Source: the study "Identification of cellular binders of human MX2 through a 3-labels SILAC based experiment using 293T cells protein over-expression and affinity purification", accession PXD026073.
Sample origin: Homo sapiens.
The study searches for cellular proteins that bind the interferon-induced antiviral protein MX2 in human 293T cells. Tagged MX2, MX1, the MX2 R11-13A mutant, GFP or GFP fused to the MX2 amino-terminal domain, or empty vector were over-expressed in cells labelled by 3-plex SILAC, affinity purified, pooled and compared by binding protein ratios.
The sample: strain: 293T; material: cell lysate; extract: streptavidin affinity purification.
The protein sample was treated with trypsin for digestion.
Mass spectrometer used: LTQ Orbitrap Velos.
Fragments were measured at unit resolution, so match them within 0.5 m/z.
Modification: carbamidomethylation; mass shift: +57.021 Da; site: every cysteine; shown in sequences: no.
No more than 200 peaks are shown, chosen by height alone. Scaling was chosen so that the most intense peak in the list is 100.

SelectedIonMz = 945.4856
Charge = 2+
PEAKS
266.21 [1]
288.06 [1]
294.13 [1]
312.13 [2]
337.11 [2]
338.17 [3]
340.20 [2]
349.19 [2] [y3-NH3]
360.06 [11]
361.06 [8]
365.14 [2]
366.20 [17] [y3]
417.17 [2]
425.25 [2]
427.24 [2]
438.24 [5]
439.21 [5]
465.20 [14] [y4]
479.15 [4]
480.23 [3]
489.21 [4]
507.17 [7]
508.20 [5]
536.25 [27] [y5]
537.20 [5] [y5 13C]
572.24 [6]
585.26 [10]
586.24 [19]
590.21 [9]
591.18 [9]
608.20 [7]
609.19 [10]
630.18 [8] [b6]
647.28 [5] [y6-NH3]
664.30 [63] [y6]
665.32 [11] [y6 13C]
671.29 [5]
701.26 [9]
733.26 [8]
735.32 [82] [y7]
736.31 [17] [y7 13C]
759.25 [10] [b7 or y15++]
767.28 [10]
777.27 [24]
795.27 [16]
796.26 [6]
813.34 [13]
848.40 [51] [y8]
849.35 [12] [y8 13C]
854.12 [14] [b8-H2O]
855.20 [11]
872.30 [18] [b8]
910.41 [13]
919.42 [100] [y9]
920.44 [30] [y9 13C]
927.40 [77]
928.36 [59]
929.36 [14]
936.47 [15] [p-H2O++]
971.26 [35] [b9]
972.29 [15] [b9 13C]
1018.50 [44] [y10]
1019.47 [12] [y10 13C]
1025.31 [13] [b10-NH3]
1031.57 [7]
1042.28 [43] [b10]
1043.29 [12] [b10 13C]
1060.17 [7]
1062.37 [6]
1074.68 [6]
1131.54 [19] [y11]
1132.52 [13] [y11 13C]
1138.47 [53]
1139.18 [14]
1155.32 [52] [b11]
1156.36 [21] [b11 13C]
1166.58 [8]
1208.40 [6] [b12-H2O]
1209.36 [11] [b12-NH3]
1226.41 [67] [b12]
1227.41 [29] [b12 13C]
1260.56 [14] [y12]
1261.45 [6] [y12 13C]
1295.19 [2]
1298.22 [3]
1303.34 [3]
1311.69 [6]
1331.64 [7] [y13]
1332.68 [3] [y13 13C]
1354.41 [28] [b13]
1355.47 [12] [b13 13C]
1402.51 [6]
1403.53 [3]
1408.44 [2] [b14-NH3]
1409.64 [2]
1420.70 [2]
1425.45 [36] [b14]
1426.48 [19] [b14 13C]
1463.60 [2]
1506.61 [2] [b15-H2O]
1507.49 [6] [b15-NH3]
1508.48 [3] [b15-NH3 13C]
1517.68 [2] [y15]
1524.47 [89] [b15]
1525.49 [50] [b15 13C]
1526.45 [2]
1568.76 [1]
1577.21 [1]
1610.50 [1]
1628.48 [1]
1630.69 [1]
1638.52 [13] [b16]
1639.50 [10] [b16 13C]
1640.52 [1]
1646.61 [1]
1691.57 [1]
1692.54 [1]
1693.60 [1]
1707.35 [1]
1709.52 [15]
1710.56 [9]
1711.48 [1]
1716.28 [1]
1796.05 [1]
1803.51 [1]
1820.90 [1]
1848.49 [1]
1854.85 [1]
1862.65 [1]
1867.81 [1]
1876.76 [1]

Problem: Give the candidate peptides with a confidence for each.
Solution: NEEDAAELVALAQAVNAR(+6.02), probability 0.99

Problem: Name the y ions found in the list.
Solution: y3, y4, y5, y6, y7, y8, y9, y10, y11, y12, y13 and y15.

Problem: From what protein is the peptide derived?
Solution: Ubiquitin-like modifier-activating enzyme 1 (UBA1, P22314), residues 351 to 368.

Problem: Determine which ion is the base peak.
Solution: The signal at m/z 919.42 corresponds to y9, namely the last 9 residues (ALAQAVNAR), charge 1+.

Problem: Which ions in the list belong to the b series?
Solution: b6, b8, b9, b10, b11, b12, b13, b14, b15 and b16.